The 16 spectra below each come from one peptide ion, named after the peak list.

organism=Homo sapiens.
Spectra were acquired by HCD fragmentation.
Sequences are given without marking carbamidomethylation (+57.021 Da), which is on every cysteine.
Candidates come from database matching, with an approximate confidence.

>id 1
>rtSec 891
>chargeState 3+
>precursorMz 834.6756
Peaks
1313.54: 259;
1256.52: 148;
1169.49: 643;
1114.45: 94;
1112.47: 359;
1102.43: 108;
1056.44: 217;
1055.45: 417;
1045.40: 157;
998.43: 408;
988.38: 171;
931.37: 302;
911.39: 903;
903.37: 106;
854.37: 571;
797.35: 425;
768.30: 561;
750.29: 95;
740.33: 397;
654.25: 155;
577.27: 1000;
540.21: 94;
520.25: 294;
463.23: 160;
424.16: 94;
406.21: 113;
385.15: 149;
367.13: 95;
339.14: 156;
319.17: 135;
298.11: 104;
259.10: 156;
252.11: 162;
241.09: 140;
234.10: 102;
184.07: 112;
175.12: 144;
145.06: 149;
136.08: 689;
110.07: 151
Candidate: GGHSGGSGGNYGGGSGSGGGSGGGYGGGSGSR
Estimated confidence: 0.99
Precursor neutral mass: 2501.005 Da
Peak identities:
* 577.27 = y7
* 911.39 = y11
* 136.08 = Y immonium
* 1169.49 = y15
* 854.37 = y10
* 768.30 = b10
* 797.35 = y9
* 1055.45 = y13
* 998.43 = y12
* 740.33 = y8
* 1112.47 = y14
* 931.37 = b11
* 520.25 = y6
* 1313.54 = y17
* 988.38 = b12
* 252.11 = b3
* 463.23 = y5
* 1045.40 = b13
* 259.10 = internal GGSG
* 339.14 = b4
* 654.25 = b9
* 110.07 = H immonium
* 145.06 = internal SG
* 1256.52 = y16
* 175.12 = y1
* 319.17 = y3
* 406.21 = y4
* 1102.43 = b14
* 903.37 = a11
* 234.10 = b3-H2O
* 750.29 = b10-H2O
* 540.21 = b7

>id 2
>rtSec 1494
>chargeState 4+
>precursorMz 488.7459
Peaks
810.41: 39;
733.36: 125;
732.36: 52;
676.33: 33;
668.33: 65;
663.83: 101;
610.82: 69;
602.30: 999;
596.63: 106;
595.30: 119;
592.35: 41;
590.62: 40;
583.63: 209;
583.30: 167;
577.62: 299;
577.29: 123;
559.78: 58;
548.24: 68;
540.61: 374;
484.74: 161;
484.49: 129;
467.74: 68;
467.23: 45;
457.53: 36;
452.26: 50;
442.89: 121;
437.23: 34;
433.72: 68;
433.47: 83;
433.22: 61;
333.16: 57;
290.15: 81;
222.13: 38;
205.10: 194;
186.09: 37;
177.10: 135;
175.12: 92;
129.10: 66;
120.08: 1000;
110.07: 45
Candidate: FGQGVHHAASQVGKEEDR
Estimated confidence: 0.90
Precursor neutral mass: 1950.954 Da
Peak identities:
* 120.08 = F immonium
* 602.30 = y17^3+
* 540.61 = y15^3+
* 583.63 = y16^3+ isotope
* 205.10 = b2
* 583.30 = y16^3+
* 484.74 = p-NH3^4+ isotope
* 177.10 = a2
* 484.49 = p-NH3^4+
* 733.36 = y6
* 442.89 = y12^3+
* 595.30 = y11^2+
* 663.83 = y12^2+
* 175.12 = y1
* 290.15 = y2
* 548.24 = y4
* 559.78 = y10^2+
* 333.16 = b3
* 732.36 = y13^2+
* 110.07 = H immonium
* 810.41 = y15^2+
* 186.09 = internal GQ
* 676.33 = y5

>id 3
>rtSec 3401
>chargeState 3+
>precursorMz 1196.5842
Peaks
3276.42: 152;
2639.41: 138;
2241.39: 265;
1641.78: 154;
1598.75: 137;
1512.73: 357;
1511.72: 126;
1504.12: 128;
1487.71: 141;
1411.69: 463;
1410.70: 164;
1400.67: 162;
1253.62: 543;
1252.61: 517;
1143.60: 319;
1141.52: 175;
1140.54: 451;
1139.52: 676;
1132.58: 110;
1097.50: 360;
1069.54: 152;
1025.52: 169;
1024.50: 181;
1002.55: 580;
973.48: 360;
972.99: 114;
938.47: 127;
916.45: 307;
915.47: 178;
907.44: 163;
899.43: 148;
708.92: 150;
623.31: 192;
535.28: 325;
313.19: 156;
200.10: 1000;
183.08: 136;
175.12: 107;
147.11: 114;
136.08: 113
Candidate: [Carbamyl]-PTDEARAFAEKNNLSFIETSALDSTNVEEAFK
Estimated confidence: 0.85
Also possible: PTDEARAFAEK[Carbamyl]NNLSFIETSALDSTNVEEAFK (prob. 0.05)
Precursor neutral mass: 3586.731 Da
Peak identities (first sequence):
* 1139.52 = y10
* 1253.62 = y11 isotope
* 1252.61 = y11
* 623.31 = y5
* 1024.50 = y9
* 1410.70 = y13
* 1487.71 = b13
* 1511.72 = y14
* 147.11 = y1

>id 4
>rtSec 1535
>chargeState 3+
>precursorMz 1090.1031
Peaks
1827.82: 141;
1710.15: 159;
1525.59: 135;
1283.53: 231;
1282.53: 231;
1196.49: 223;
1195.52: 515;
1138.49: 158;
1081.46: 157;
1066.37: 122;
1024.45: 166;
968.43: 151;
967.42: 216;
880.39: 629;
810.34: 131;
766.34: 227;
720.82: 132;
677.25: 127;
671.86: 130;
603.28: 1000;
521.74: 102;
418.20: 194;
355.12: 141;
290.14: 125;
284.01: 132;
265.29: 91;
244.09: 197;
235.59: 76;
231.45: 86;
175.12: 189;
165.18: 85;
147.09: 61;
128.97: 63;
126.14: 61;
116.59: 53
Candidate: QDQSSMSSGGGSGGGYGNQDQSGGGGSGGYGQQDR at M+1
Estimated confidence: 0.90
Precursor neutral mass: 3267.287 Da (M+1 peak)
Peak identities:
* 603.28 = y5
* 880.39 = y8
* 1195.52 = y13
* 1283.53 = y14 isotope
* 1282.53 = y14
* 766.34 = y6
* 967.42 = y9
* 244.09 = b2
* 418.20 = y3
* 175.12 = y1
* 1024.45 = y10
* 1138.49 = y12
* 1081.46 = y11
* 355.12 = b3-NH3
* 677.25 = b6
* 290.14 = y2

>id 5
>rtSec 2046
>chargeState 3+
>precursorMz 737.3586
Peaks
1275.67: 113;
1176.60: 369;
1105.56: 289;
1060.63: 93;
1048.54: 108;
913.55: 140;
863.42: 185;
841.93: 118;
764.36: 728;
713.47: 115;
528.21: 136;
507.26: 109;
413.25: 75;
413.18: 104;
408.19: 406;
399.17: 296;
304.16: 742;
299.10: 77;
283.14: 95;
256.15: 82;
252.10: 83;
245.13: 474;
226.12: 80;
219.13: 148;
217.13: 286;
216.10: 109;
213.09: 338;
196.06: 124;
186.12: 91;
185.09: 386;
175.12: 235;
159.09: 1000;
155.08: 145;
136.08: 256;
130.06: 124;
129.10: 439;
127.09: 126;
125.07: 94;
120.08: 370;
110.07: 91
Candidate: DPWEPFYVAGGKVPTFDER
Estimated confidence: 0.99
Precursor neutral mass: 2209.054 Da
Peak identities:
* 159.09 = W immonium
* 304.16 = y2
* 764.36 = y6
* 245.13 = internal PF
* 408.19 = internal PFY
* 185.09 = a2
* 120.08 = F immonium
* 1176.60 = y11
* 213.09 = b2
* 399.17 = b3
* 1105.56 = y10
* 217.13 = internal PF-CO
* 136.08 = Y immonium
* 175.12 = y1
* 863.42 = y7
* 528.21 = b4
* 841.93 = y15^2+
* 1275.67 = y12
* 507.26 = internal PFYV
* 1048.54 = y9
* 413.18 = internal PWE
* 186.12 = internal GK

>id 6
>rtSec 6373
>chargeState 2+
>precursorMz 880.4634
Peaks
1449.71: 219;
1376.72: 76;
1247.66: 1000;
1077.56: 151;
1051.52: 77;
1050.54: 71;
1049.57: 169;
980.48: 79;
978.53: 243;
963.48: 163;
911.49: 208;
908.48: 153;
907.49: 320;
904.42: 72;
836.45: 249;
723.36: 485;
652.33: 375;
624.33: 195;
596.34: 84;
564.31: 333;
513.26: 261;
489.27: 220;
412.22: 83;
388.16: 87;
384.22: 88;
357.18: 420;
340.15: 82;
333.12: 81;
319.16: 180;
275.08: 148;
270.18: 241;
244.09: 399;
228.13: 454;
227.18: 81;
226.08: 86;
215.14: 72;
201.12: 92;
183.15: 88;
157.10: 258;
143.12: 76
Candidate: [Carbamyl]-IINEPTAAAIAYGLDKG
Estimated confidence: 0.99
Precursor neutral mass: 1758.912 Da
Peak identities:
* 1247.66 = y13
* 723.36 = y7
* 228.13 = internal IN
* 357.18 = internal INE
* 244.09 = internal NE
* 652.33 = y6
* 907.49 = y9
* 513.26 = b4
* 157.10 = b1
* 836.45 = y8
* 978.53 = y10
* 270.18 = b2
* 489.27 = y5
* 624.33 = y13^2+
* 319.16 = y3
* 1049.57 = y11
* 384.22 = b3
* 226.08 = internal NE-H2O
* 412.22 = internal PTAAA

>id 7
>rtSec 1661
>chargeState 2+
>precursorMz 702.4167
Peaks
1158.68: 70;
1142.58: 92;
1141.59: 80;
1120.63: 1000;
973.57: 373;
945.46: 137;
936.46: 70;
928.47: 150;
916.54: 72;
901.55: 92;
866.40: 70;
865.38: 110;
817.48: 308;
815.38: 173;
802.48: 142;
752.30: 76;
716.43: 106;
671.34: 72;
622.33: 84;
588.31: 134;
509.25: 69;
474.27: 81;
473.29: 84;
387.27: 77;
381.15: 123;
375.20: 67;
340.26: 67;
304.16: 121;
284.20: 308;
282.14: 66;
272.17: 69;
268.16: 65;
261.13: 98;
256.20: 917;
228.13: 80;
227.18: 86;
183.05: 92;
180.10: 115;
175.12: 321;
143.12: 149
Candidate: [Acetyl]-KIFGVTTLDIVR
Estimated confidence: 0.95
Precursor neutral mass: 1402.819 Da
Peak identities:
* 1120.63 = y10
* 256.20 = a2
* 973.57 = y9
* 175.12 = y1
* 817.48 = y7
* 284.20 = b2
* 143.12 = a1
* 716.43 = y6
* 387.27 = y3
* 916.54 = y8

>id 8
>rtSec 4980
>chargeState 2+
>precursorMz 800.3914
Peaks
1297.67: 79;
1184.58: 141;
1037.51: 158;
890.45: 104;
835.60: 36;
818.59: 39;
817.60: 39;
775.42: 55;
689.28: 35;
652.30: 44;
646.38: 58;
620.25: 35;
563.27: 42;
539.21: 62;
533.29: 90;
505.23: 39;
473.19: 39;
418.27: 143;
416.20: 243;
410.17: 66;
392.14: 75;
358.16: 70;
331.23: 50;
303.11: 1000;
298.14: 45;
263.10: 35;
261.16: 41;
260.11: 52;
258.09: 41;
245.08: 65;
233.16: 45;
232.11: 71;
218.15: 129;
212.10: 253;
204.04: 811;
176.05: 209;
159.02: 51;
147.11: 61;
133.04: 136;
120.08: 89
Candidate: [Carbamyl]-CVLFFDELDSIAK
Estimated confidence: 0.99
Precursor neutral mass: 1598.768 Da
Peak identities:
* 303.11 = b2
* 204.04 = b1
* 416.20 = b3
* 176.05 = a1
* 1037.51 = y9
* 418.27 = y4
* 1184.58 = y10
* 133.04 = C(cam) immonium
* 218.15 = y2
* 890.45 = y8
* 533.29 = y5
* 120.08 = F immonium
* 1297.67 = y11
* 392.14 = internal FDE
* 358.16 = internal DEL
* 410.17 = internal FFD
* 245.08 = internal DE
* 539.21 = internal FFDE
* 147.11 = y1
* 646.38 = y6
* 775.42 = y7
* 331.23 = y3
* 233.16 = internal LF-CO
* 563.27 = b4
* 261.16 = internal LF
* 473.19 = internal DELD
* 505.23 = internal FDEL
* 263.10 = internal FD

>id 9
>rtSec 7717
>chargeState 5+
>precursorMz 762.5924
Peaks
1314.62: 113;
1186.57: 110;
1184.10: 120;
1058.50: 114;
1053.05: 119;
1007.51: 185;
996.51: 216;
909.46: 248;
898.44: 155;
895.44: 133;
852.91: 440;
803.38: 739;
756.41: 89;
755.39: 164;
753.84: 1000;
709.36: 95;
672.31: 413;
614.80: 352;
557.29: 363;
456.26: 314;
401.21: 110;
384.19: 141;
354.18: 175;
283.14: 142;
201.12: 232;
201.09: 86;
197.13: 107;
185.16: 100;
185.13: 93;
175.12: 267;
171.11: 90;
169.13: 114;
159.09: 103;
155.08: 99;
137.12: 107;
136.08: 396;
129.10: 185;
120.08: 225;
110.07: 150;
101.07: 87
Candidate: IGSKSVHWYQQKPGQAPVLVVYDDSDRPSGIPER
Estimated confidence: 0.90
Precursor neutral mass: 3807.926 Da
Peak identities:
* 753.84 = y13^2+
* 803.38 = y14^2+
* 852.91 = y15^2+
* 672.31 = y12^2+
* 136.08 = Y immonium
* 557.29 = y10^2+
* 614.80 = y11^2+
* 456.26 = y8^2+
* 175.12 = y1
* 909.46 = y16^2+
* 1007.51 = y18^2+
* 354.18 = internal PGQA
* 110.07 = H immonium
* 283.14 = internal PGQ
* 384.19 = y3-NH3
* 1184.10 = y22^2+
* 169.13 = internal PV-CO
* 401.21 = y3
* 197.13 = internal PV
* 159.09 = W immonium
* 155.08 = internal PG
* 171.11 = b2
* 101.07 = Q immonium

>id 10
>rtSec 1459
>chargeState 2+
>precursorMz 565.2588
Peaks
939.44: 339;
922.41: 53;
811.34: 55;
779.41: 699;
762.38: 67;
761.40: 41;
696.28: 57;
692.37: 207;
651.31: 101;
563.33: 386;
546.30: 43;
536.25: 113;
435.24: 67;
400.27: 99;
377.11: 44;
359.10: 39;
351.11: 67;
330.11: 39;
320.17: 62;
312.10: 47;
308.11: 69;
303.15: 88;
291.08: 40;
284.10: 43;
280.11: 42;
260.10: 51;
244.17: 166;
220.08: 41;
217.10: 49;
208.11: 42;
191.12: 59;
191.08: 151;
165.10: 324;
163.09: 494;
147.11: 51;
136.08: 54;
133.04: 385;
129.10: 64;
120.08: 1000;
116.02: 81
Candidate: [Carbamyl]-FCSEYRPK
Estimated confidence: 0.99
Precursor neutral mass: 1128.503 Da
Peak identities:
* 120.08 = F immonium
* 779.41 = y6
* 163.09 = a1
* 563.33 = y4
* 133.04 = C(cam) immonium
* 939.44 = y7
* 692.37 = y5
* 244.17 = y2
* 191.08 = b1
* 536.25 = internal SEYR
* 400.27 = y3
* 351.11 = b2
* 762.38 = y6-NH3
* 129.10 = y1-H2O
* 320.17 = internal YR
* 136.08 = Y immonium
* 922.41 = y7-NH3
* 147.11 = y1
* 377.11 = internal CSE
* 546.30 = y4-NH3
* 761.40 = y6-H2O
* 359.10 = internal CSE-H2O

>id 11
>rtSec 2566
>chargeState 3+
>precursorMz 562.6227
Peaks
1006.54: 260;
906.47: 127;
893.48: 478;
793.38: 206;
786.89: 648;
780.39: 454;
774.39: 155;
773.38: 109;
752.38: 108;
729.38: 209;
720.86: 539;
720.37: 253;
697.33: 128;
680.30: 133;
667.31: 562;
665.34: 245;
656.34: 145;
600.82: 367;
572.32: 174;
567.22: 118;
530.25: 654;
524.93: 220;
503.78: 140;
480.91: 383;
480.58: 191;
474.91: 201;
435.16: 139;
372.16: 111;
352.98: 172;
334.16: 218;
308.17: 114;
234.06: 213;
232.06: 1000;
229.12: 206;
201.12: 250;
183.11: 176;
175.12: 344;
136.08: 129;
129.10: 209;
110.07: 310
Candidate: LDQEGHIILHSMHR
Estimated confidence: 0.99
Precursor neutral mass: 1684.846 Da
Peak identities:
* 530.25 = y4
* 786.89 = y13^2+
* 667.31 = y5
* 720.86 = y12-NH3^2+
* 893.48 = y7
* 780.39 = y6
* 600.82 = y10^2+
* 175.12 = y1
* 110.07 = H immonium
* 720.37 = y12-H2O^2+
* 201.12 = a2
* 665.34 = y11^2+
* 524.93 = y13^3+
* 334.16 = y5^2+
* 729.38 = y12^2+
* 793.38 = b7
* 229.12 = b2
* 572.32 = y9^2+
* 656.34 = y11-H2O^2+
* 503.78 = y8^2+
* 680.30 = b6
* 906.47 = b8
* 308.17 = internal GHI

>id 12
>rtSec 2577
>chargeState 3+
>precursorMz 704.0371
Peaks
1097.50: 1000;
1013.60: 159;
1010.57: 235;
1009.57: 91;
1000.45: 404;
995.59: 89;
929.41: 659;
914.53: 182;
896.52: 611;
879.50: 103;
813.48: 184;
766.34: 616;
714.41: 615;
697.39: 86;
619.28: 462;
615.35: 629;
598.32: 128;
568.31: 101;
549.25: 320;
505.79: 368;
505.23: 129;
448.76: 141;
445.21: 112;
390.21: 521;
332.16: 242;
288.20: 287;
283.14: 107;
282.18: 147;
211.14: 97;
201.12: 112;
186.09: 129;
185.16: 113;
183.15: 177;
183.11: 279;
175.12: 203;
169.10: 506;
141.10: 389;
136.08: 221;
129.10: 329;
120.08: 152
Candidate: KTVTNAVVTVPAYFNDSQR
Estimated confidence: 0.99
Precursor neutral mass: 2109.089 Da
Peak identities:
* 1097.50 = y9
* 929.41 = y7
* 615.35 = b6
* 766.34 = y6
* 714.41 = b7
* 896.52 = b9-H2O
* 390.21 = y3
* 169.10 = internal PA
* 619.28 = y5
* 1000.45 = y8
* 141.10 = internal PA-CO
* 549.25 = y9^2+
* 183.11 = internal TV-H2O
* 332.16 = internal PAY
* 136.08 = Y immonium
* 175.12 = y1
* 813.48 = b8
* 914.53 = b9
* 1013.60 = b10
* 120.08 = F immonium
* 448.76 = b9-H2O^2+
* 186.09 = internal NA
* 598.32 = b6-NH3
* 201.12 = internal TV
* 995.59 = b10-H2O
* 697.39 = b7-NH3

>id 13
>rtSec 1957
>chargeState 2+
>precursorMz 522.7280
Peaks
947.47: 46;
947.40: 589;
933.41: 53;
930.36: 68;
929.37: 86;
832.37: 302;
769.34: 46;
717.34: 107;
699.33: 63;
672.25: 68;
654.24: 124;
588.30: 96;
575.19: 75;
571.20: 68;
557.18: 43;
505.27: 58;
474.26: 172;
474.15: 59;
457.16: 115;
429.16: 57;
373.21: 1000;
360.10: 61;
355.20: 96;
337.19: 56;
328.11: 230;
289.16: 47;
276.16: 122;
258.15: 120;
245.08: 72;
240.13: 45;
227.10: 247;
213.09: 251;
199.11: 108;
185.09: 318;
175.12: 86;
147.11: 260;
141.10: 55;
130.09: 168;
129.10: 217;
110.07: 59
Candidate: PDDENTPEK
Estimated confidence: 0.99
Precursor neutral mass: 1043.441 Da
Peak identities:
* 373.21 = y3
* 947.40 = y8
* 185.09 = a2
* 832.37 = y7
* 147.11 = y1
* 213.09 = b2
* 227.10 = internal PE
* 328.11 = b3
* 129.10 = y1-H2O
* 474.26 = y4
* 130.09 = y1-NH3
* 654.24 = b6-H2O
* 276.16 = y2
* 258.15 = y2-H2O
* 457.16 = b4
* 199.11 = internal TP
* 717.34 = y6
* 355.20 = y3-H2O
* 588.30 = y5
* 245.08 = internal DE
* 672.25 = b6
* 571.20 = b5
* 699.33 = y6-H2O
* 360.10 = internal DDE
* 474.15 = internal DDEN
* 429.16 = a4

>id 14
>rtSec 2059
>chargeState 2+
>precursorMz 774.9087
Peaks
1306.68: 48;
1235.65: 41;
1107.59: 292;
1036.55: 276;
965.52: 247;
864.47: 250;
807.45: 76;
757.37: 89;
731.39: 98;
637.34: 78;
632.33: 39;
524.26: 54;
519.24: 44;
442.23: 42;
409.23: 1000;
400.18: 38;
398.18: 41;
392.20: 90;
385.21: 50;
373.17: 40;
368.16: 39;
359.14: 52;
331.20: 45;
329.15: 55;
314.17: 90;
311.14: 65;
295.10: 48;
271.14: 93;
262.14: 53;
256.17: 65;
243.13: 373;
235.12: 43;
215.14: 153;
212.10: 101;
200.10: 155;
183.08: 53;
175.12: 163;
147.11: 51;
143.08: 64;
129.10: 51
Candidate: LEAQAATGGIIDPHR
Estimated confidence: 0.99
Precursor neutral mass: 1547.803 Da
Peak identities:
* 409.23 = y3
* 243.13 = b2
* 1107.59 = y11
* 1036.55 = y10
* 864.47 = y8
* 965.52 = y9
* 175.12 = y1
* 200.10 = internal AQ
* 215.14 = a2
* 271.14 = internal AQA
* 314.17 = b3
* 392.20 = y3-NH3
* 637.34 = y5
* 807.45 = y7
* 311.14 = internal EAQ-H2O
* 143.08 = internal AA
* 329.15 = internal EAQ
* 524.26 = y4
* 1306.68 = y13
* 235.12 = internal PH
* 442.23 = b4
* 1235.65 = y12
* 400.18 = internal EAQA

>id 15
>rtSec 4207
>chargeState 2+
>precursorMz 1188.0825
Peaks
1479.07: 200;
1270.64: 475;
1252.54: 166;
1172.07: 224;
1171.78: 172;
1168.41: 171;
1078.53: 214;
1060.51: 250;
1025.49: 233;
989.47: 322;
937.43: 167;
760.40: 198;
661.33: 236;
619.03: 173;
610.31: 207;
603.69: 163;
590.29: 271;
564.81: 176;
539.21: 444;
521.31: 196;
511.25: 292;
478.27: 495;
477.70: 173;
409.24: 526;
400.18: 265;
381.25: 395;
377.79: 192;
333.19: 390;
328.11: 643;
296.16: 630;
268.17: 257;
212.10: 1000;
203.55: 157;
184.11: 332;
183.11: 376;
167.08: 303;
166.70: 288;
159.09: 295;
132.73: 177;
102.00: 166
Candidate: [Gln->pyro-Glu]-QALLSAPNPDDPLANDVAEQWK
Estimated confidence: 0.90
Precursor neutral mass: 2374.150 Da
Peak identities:
* 328.11 = internal PDD
* 296.16 = b3
* 409.24 = b4
* 478.27 = b5-H2O
* 1270.64 = y11
* 539.21 = internal PNPDD
* 381.25 = a4
* 333.19 = y2
* 989.47 = y8
* 159.09 = W immonium
* 511.25 = internal PLAND
* 590.29 = y4
* 400.18 = internal ANDV
* 268.17 = a3
* 1060.51 = y9
* 661.33 = y5
* 610.31 = internal PLANDV
* 760.40 = y6

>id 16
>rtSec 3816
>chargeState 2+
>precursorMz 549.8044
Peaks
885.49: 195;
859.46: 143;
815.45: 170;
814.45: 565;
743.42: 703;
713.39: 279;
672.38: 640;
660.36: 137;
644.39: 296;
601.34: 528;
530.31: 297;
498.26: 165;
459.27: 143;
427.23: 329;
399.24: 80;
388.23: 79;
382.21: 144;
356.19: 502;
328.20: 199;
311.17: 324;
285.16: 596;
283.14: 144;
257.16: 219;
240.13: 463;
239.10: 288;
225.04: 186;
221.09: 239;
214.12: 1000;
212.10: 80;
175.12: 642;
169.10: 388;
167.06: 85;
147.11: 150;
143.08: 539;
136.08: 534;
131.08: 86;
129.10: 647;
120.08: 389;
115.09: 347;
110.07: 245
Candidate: AAAAAAAAAAAAAR
Estimated confidence: 0.99
Precursor neutral mass: 1097.594 Da
Peak identities:
* 214.12 = b3
* 743.42 = y9
* 175.12 = y1
* 672.38 = y8
* 285.16 = b4
* 814.45 = y10
* 143.08 = b2
* 601.34 = y7
* 356.19 = b5
* 115.09 = a2
* 427.23 = b6
* 530.31 = y6
* 257.16 = a4
* 328.20 = a5
* 885.49 = y11
* 498.26 = b7
* 459.27 = y5
* 399.24 = a6
* 388.23 = y4